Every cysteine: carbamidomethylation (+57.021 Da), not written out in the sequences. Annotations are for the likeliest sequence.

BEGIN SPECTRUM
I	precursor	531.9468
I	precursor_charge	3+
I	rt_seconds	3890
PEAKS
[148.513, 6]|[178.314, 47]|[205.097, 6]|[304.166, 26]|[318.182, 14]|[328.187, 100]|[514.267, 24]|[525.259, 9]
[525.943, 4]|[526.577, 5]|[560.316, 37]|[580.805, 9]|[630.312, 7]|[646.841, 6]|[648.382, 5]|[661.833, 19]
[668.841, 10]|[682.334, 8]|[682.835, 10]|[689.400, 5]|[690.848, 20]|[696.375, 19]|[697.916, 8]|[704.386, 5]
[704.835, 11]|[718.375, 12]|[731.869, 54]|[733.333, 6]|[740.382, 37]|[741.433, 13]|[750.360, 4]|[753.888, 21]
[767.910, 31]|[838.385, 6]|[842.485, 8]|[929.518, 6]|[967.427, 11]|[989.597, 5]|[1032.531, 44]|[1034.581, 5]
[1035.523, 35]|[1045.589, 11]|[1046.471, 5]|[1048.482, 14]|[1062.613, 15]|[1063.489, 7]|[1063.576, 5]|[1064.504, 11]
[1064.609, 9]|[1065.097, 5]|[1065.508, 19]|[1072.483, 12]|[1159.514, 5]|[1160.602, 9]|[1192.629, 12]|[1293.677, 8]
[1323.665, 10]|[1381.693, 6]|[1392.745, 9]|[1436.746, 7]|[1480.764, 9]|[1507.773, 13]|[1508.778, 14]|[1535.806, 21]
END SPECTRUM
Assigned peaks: 704.386 -> y12(2+), 1035.523 -> z9, 646.841 -> z11(2+) +TR, 696.375 -> z12(2+) +V, 753.888 -> z13(2+) +D, 682.334 -> b12(2+), 731.869 -> b13(2+) +V, 560.316 -> c5, 1160.602 -> c10, 580.805 -> c10(2+), 1323.665 -> c11 +Y, 690.848 -> c12(2+) +G, 740.382 -> c13(2+) +V, 1192.629 -> z10+H, 1293.677 -> z11+H, 1392.745 -> z12+H, 1507.773 -> z13+H, 525.943 -> precursor-H2O(3+), 682.835 -> b12(2+) isotope, 1508.778 -> z13+H isotope
Rank 1: ADVTRRLSEDYGVL
Estimated confidence: 99%
Share of listed intensity explained: 36%
Bond coverage: 8 of 13
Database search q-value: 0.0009
Species: Homo sapiens

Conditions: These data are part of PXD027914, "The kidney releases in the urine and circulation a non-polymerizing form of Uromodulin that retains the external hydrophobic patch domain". This sample is of Homo sapiens origin. Experimental condition: method: Orbitrap Fusion Lumos, chymotrypsin digest, EThcD. The proteins were cleaved with chymotrypsin. Spectra were acquired by EThcD fragmentation.